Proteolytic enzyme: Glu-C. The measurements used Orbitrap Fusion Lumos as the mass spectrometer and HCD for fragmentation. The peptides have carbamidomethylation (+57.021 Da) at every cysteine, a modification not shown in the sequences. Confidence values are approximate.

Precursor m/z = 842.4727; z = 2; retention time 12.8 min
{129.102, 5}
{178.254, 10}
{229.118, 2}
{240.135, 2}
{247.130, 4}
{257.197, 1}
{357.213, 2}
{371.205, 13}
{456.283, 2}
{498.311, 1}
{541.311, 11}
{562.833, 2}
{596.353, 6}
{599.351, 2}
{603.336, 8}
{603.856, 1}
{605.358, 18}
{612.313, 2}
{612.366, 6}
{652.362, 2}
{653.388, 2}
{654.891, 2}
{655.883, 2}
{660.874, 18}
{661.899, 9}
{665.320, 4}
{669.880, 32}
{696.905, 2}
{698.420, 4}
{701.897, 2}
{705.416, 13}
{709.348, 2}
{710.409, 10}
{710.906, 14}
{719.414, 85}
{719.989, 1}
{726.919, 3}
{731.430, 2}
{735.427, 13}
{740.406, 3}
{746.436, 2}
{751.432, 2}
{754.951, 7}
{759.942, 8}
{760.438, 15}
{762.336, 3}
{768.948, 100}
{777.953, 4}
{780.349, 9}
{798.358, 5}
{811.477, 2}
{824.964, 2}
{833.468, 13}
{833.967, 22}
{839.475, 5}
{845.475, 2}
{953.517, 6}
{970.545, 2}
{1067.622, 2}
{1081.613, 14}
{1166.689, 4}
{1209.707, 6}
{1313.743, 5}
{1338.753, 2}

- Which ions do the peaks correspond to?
  b14 2+ (768.948) | b13 2+ (719.414) | b12 2+ (669.880) | parent-NH3 2+ (833.967) | b12-H2O 2+ (660.874) | b11 2+ (605.358) | b14-NH3 2+ (760.438) | b10 (1081.613) | b13-NH3 2+ (710.906) | y13 2+ (735.427) | b3 (371.205) | parent-H2O 2+ (833.468) | b10 2+ (541.311) | b13-H2O 2+ (710.409) | y5 (603.336) | b14-H2O 2+ (759.942) | b11 (1209.707) | b11-H2O 2+ (596.353) | b9 (953.517) | b8 (839.475) | y12 (1313.743) | y2 (247.130) | b7 (740.406) | y13-NH3 2+ (726.919) | KEVV internal (456.283) | a8 (811.477) | y6 (731.430) | y7 (845.475) | y2-H2O (229.118) | KEV internal (357.213) | b12 (1338.753) | b6 (612.313) | KK internal (257.197)

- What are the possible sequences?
  VDRPGSKVNKKEVVE
Match confidence: firm

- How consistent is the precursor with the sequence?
  The computed m/z is 842.4730; the error is therefore -0.4 ppm.